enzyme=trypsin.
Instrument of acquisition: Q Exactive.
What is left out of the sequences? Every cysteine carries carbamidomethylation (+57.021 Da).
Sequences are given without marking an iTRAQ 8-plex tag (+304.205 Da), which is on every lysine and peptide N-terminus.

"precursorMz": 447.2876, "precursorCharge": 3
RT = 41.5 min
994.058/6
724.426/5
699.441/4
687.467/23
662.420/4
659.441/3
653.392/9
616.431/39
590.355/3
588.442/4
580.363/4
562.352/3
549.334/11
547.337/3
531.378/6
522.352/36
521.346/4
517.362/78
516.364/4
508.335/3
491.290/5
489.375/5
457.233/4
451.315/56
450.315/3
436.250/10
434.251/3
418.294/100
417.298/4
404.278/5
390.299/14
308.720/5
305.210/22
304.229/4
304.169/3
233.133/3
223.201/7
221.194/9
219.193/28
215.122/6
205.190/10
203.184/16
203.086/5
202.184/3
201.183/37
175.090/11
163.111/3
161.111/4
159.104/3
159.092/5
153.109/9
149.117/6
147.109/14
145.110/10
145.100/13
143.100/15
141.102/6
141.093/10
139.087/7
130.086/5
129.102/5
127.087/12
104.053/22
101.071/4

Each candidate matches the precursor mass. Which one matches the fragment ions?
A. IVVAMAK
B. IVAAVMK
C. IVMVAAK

Best fit: A
The matched b and y ions number 8 for A, 4 for B and 4 for C.

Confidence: high
Peak identities:
mz,ion
104.053,M immonium
175.090,AM-CO internal
203.086,AM internal
305.210,intact tag
390.299,a(1)
418.294,b(1)
451.315,y(1)
517.362,b(2)
522.352,y(2)
616.431,b(3)
653.392,y(3)
687.467,b(4)
724.426,y(4)